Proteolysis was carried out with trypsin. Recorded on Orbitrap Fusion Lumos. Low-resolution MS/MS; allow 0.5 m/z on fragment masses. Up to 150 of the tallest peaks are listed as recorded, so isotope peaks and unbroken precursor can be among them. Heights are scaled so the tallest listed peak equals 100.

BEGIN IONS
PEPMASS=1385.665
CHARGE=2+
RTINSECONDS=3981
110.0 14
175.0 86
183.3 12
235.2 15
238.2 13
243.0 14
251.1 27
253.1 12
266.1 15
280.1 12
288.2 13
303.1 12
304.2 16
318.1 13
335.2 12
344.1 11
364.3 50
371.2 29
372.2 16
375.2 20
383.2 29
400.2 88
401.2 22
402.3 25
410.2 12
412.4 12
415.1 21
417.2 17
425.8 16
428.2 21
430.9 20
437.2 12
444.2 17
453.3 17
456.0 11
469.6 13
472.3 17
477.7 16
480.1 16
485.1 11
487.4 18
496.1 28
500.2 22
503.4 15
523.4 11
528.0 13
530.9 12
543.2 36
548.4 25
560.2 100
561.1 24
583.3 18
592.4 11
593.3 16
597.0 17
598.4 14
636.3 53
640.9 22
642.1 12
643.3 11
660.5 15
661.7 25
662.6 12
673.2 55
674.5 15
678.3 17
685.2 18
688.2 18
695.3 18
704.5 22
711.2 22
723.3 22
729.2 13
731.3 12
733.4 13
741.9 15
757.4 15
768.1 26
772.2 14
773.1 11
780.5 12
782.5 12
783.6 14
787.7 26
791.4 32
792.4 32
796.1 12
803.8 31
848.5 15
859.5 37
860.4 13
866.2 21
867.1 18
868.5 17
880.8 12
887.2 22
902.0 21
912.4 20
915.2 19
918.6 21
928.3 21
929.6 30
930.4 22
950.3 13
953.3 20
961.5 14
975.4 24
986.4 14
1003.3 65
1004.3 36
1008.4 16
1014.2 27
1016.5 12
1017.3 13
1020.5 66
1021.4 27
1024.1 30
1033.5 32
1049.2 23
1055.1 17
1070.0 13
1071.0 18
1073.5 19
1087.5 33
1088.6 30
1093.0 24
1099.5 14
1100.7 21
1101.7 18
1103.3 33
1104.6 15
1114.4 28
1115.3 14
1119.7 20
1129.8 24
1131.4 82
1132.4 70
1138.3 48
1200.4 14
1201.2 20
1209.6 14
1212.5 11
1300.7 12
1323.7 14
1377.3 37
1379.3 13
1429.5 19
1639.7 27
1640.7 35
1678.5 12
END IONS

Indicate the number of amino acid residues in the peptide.
23 amino acid residues.

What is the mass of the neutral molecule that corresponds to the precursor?
From (m/z − 1.00728) × 2 we get 2769.315 Da.

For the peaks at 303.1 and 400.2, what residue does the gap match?
Observed 97.1, residue mass 97.1, matched to proline (P).

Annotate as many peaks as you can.
immonium H at 110.0; y1+ at 175.0; y2+ at 303.1; b3-H2O+ at 318.1; y3+ at 400.2; y3+ isotope at 401.2; b4+ at 496.1; y4-NH3+ at 543.2; y4+ at 560.2; y4+ isotope at 561.1; b5+ at 593.3; y5+ at 673.2; a6+ at 678.3; b6-H2O+ at 688.2; y7+ at 859.5; y7+ isotope at 860.4; b7+ at 866.2; a8+ at 975.4; b8+ at 1003.3; b8+ isotope at 1004.3; y17++ at 1033.5; y9+ at 1087.5; b9-NH3+ at 1114.4; b9-NH3+ isotope at 1115.3; b9+ at 1131.4; b9+ isotope at 1132.4; y19++ at 1138.3; a10+ or y10+ at 1200.4; y12+ at 1429.5; y14+ at 1639.7

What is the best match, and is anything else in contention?
SFTC[+57.0215]PLC[+57.0215]HQPLTQINNSVIC[+57.0215]PQR, secure, 99%

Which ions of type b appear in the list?
b4, b5, b7, b8 and b9.

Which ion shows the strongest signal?
Identity of m/z 560.2: y4+ - the last 4 residues (CPQR), charge 1+.